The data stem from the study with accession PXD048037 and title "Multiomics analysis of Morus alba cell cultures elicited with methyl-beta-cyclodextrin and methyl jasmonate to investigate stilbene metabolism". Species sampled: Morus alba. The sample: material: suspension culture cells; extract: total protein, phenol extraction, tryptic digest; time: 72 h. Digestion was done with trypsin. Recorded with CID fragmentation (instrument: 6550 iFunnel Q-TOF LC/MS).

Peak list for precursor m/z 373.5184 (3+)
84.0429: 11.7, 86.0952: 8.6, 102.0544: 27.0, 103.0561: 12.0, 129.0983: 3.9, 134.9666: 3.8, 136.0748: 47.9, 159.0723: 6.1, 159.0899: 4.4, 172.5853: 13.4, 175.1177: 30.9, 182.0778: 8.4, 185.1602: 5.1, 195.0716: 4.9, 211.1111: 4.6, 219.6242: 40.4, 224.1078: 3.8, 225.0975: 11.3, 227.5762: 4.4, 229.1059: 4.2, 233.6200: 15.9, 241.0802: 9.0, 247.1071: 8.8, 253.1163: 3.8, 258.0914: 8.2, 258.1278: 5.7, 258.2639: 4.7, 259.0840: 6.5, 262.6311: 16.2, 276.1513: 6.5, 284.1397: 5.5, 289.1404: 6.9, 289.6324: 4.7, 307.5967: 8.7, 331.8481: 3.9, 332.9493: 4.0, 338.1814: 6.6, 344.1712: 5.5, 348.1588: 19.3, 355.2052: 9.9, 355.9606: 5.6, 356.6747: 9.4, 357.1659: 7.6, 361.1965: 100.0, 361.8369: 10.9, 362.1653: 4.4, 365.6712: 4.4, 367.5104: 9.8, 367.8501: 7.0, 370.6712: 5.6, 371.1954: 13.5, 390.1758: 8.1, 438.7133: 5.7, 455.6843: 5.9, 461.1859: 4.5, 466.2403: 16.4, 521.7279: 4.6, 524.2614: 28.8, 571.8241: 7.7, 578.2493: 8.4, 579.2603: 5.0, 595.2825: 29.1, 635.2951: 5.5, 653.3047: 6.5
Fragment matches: y1 (175.1177) | y2 (361.1965) | y3 (524.2614) | y3²⁺ (262.6311) | y4 (653.3047) | b2 (225.0975) | b3 (338.1814) | b4 (466.2403) | b4²⁺ (233.6200) | b5 (595.2825) | y2-NH3 (344.1712) | y4-H2O (635.2951) | y6-H2O²⁺ (438.7133) | b5-NH3 (578.2493) | b5-H2O²⁺ (289.1404) | b5-NH3²⁺ (289.6324) | b6-H2O²⁺ (370.6712) | parent-H2O³⁺ (367.5104) | immonium E-H2O (84.0429) | immonium L/I (86.0952) | immonium E (102.0544) | immonium Y (136.0748) | immonium W (159.0899)
Peptide call: SHIQEYWR, probability 99%
Elemental formula: C51H71N15O14 | Error: +2.6 ppm | Share of listed intensity explained: 57% | Backbone bonds with an ion: 6 of 7 | Protein match: Catalase (A0A6G8IRL7) | Location: 164-171